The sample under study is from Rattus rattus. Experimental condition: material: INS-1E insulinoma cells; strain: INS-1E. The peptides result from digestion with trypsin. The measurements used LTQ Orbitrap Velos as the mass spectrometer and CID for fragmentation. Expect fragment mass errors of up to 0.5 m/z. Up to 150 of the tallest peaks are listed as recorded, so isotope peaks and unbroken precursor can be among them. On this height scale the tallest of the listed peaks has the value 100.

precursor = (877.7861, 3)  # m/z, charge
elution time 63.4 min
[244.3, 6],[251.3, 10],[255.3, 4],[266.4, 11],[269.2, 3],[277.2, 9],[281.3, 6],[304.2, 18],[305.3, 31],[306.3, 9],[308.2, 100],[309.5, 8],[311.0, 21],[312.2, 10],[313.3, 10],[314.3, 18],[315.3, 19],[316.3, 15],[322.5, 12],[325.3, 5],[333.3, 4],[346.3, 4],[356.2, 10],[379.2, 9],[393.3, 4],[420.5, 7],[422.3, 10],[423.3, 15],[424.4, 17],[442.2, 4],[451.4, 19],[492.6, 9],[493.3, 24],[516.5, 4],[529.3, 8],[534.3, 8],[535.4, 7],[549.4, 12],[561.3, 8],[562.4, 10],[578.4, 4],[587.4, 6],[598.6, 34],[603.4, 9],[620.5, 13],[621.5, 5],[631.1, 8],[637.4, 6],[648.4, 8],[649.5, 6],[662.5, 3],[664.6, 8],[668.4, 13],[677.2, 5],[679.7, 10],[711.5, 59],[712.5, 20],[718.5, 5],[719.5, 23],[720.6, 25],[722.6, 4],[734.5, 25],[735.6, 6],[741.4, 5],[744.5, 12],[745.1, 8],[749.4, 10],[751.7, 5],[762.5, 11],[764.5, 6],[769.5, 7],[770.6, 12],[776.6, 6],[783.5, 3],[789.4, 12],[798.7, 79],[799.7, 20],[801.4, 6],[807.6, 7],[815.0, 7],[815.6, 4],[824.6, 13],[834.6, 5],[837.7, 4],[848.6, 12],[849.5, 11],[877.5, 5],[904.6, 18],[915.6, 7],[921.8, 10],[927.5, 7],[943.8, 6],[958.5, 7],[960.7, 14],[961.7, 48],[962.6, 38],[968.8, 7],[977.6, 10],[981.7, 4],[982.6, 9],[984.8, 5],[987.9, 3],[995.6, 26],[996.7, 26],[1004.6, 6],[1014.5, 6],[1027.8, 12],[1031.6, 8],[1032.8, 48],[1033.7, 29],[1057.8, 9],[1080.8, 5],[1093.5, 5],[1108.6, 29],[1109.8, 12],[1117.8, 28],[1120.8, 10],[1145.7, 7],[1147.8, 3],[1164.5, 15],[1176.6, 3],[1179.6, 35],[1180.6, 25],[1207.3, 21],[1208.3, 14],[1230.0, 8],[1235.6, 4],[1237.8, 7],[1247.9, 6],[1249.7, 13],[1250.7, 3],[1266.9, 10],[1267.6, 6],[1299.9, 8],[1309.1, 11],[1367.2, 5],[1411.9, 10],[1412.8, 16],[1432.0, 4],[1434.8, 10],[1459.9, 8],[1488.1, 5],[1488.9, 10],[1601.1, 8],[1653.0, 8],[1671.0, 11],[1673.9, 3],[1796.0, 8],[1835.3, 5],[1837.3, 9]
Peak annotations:
798.7 y4
711.5 y3
961.7 y5
1032.8 y6
1179.6 b8
598.6 y2
1108.6 b7
1033.7 y6 isotope
995.6 b6
1180.6 b8 isotope
719.5 b4
712.5 y3 isotope
799.7 y4 isotope
451.4 y1
620.5 b3
848.6 b5
549.4 b2
762.5 y11++
1671.0 b13
977.6 b6-H2O
1145.7 y7
621.5 b3 isotope
Candidate peptides:
* [+304.2054]-EDAVEM[+15.9949]LASYGLAYSLM[+15.9949]K[+304.2054] [firm, 99%]
PTMs: an iTRAQ 8-plex tag on the N-terminus, oxidation on M6, oxidation on M17 and an iTRAQ 8-plex tag on K18; Theoretical neutral mass: 2630.3433 Da; Precursor mass error: -2.6 ppm; Bond coverage: 14 of 17; Order not shown by the fragments: E1-D2, S9-G11